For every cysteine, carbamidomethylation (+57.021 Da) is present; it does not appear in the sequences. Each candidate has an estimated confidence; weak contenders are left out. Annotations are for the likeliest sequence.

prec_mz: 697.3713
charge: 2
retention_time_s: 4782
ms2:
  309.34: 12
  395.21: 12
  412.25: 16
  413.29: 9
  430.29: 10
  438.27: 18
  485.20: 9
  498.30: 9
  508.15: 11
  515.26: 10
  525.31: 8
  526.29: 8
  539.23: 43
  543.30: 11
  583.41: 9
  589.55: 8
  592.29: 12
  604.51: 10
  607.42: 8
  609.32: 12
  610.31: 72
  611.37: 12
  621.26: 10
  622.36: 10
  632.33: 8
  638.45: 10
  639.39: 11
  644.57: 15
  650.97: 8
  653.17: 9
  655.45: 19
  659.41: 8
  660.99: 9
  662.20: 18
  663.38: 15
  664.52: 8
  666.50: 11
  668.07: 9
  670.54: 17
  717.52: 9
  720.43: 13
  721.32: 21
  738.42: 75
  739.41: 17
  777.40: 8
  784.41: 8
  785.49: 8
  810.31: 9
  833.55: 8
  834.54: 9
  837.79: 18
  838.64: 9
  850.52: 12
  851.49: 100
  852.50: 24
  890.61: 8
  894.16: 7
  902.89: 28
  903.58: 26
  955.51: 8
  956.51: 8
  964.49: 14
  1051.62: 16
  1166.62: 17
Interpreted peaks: 309.34 y2, 438.27 y3, 539.23 y4, 610.31 y5, 738.42 y6, 851.49 y7, 964.49 y8, 1051.62 y9, 1166.62 y10, 430.29 b4, 543.30 b5, 784.41 b7, 956.51 b9, 592.29 y5-H2O, 720.43 y6-H2O, 833.55 y7-H2O, 412.25 b4-H2O, 525.31 b5-H2O, 526.29 b5-NH3, 638.45 b6-H2O, 639.39 b6-NH3, 515.26 a5, 611.37 y5 iso1, 739.41 y6 iso1, 852.50 y7 iso1
Likeliest peptide: LNDSILQATEQR(+6)
Match confidence: 0.99
Modifications: a heavy SILAC label on R12 | Monoisotopic mass: 1392.7304 Da | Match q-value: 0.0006 | Precursor neutral mass: 1392.728 Da | Order not fixed by the main ion series: L1-N2, Q11-R12

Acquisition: Taxonomy: Homo sapiens. The study identifies interaction partners of the retromer-associated sorting nexin SNX3 in human cells to understand how SNX3-retromer sorts the Wnt chaperone Wntless. GFP, GFP-SNX3 and GFP-SNX12 expressing RPE-1 cells were SILAC-labelled, immunoisolated with GFP traps, pooled and analysed together in one multiplexed LC-MS/MS dataset. Sample conditions: strain: RPE-1; material: cell lysate; extract: GFP nanotrap immunoprecipitation; silac channels: GFP (light), GFP-SNX3 (medium), GFP-SNX12 (heavy). Enzyme: trypsin. Fragmentation by CID; spectra measured on LTQ Orbitrap Velos. Fragment tolerance: 0.5 m/z.